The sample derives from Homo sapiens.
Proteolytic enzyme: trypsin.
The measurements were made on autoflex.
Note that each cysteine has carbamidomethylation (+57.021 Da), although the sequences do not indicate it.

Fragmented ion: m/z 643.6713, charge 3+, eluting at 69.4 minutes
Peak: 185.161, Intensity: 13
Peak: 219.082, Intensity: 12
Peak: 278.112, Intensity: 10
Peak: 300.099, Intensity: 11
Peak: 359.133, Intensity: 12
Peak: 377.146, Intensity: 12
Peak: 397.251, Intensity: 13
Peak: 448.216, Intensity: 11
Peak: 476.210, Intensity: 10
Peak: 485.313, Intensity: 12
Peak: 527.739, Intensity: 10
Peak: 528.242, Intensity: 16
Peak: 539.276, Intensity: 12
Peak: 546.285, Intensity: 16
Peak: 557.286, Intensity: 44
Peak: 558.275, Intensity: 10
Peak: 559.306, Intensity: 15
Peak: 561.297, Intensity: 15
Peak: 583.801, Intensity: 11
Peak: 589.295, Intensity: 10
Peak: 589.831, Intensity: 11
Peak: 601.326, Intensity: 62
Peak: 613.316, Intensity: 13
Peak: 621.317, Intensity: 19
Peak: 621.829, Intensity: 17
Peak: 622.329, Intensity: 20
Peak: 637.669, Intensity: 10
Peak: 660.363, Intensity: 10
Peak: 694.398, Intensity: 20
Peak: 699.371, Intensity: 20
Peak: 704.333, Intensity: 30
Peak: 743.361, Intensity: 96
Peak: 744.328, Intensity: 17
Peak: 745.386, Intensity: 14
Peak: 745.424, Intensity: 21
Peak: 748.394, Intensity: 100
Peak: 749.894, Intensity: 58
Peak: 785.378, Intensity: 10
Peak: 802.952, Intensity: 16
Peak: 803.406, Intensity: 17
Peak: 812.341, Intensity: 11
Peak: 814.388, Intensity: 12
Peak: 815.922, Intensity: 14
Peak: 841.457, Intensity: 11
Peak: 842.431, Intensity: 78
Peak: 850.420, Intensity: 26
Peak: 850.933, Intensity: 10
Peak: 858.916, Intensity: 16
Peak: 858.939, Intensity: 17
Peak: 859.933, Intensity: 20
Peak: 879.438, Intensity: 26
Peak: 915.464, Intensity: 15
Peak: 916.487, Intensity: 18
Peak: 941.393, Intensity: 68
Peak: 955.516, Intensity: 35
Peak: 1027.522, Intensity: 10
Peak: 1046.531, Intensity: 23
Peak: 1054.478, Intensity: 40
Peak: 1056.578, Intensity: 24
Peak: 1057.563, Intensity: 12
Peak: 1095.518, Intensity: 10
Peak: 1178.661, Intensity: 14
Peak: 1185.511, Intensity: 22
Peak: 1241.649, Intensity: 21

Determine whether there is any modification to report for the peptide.
The answer is no.

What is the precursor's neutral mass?
1927.992 Da, where the mass equals 3 times (m/z − 1.00728).

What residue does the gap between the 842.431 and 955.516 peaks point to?
The gap comes to 113.085. The residue that fits is leucine or isoleucine (L/I), residue mass 113.084.

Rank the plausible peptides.
VLSMTGVGQTLVWCLHK, 0.99

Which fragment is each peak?
397.251 y3+, 557.286 y4+, 743.361 y5+, 842.431 y6+, 955.516 y7+, 1056.578 y8+, 1241.649 y10+, 621.317 y10++, 699.371 y12++, 749.894 y13++, 858.939 y15++, 915.464 y16++, 589.295 b6+, 745.386 b8+, 539.276 y4-H2O+, 583.801 y9-H2O++, 850.420 y15-NH3++, 637.669 parent-H2O+++, 377.146 int. SMTG